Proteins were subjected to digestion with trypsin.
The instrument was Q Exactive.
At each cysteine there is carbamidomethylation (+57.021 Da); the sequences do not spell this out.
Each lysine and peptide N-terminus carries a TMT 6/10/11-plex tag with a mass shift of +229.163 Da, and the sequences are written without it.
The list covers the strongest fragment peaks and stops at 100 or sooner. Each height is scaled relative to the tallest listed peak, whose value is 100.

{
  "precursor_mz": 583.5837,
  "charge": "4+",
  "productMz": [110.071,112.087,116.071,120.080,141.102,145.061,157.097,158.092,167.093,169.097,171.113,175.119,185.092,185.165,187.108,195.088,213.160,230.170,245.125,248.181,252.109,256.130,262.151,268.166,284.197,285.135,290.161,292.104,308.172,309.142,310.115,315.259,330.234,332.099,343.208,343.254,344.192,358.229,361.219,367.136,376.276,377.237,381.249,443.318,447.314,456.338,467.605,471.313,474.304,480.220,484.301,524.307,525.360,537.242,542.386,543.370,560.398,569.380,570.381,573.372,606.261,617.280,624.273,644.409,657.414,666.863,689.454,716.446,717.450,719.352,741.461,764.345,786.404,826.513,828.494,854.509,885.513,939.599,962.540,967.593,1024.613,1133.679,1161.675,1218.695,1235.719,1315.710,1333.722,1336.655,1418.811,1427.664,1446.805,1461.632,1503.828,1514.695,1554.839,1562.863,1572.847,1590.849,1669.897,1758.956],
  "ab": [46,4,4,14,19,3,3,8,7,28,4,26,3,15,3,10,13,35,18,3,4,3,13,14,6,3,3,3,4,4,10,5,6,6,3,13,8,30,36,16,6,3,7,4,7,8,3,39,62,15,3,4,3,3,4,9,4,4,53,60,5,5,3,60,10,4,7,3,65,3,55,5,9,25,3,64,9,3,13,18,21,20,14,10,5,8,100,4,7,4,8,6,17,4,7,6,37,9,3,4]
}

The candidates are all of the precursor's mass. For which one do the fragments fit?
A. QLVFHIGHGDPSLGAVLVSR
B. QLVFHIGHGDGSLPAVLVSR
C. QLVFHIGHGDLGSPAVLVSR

Selected: C, QLVFHIGHGDLGSPAVLVSR.

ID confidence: 99%
Fragment ions: [(175.119, "y1"), (262.151, "y2"), (361.219, "y3"), (474.304, "y4"), (573.372, "y5"), (644.409, "y6"), (741.461, "y7"), (828.494, "y8"), (885.513, "y9"), (358.229, "b1"), (471.313, "b2"), (570.381, "b3"), (717.450, "b4"), (854.509, "b5"), (967.593, "b6"), (484.301, "b6^2"), (1024.613, "b7"), (1161.675, "b8"), (1218.695, "b9"), (1333.722, "b10"), (1446.805, "b11"), (1503.828, "b12"), (1590.849, "b13"), (1758.956, "b15"), (158.092, "y1-NH3"), (245.125, "y2-NH3"), (343.208, "y3-H2O"), (344.192, "y3-NH3"), (1315.710, "b10-H2O"), (1572.847, "b13-H2O"), (1669.897, "b14-H2O"), (330.234, "a1"), (443.318, "a2"), (542.386, "a3"), (689.454, "a4"), (826.513, "a5"), (939.599, "a6"), (1133.679, "a8"), (1418.811, "a11"), (1562.863, "a13"), (141.102, "PA-CO internal"), (145.061, "GS internal"), (157.097, "SP-CO internal"), (167.093, "GH-CO internal"), (169.097, "PA internal"), (171.113, "IG internal"), (185.092, "SP internal"), (185.165, "LV-CO internal"), (187.108, "VS internal"), (195.088, "GH internal"), (213.160, "LV internal"), (252.109, "GHG internal"), (256.130, "SPA internal"), (268.166, "PAV internal"), (284.197, "AVL internal"), (285.135, "FH internal"), (308.172, "HIG internal"), (310.115, "HGD internal"), (367.136, "GHGD internal"), (381.249, "PAVL internal"), (110.071, "H immonium"), (112.087, "R-NH3 immonium"), (120.080, "F immonium"), (230.170, "whole tag")]